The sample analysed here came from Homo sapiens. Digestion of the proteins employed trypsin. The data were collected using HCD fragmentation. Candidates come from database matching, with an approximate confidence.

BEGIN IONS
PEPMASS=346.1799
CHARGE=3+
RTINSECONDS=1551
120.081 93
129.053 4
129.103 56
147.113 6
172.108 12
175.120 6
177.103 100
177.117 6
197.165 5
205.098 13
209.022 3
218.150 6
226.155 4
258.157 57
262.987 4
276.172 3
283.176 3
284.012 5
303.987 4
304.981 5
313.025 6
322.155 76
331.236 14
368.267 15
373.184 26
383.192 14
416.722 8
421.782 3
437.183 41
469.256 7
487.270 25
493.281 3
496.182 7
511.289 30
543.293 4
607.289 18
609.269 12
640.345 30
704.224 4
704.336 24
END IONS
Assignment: GFKPGLDM(ox)R
ID confidence: 99%
Protein's organism: Homo sapiens | Measured neutral mass: 1035.518 Da
Identified fragments: imm. F 120.081, y1 175.120, a2 177.103, b2 205.098, internal KP 226.155, y2-64 258.157, internal FK 276.172, internal KPG 283.176, y2 322.155, y3-64 373.184, internal PGLD 383.192, y7^2 416.722, y3 437.183, b5-18 469.256, b5 487.270, y5-64 543.293, y5 607.289, y6-64 640.345, y6 704.336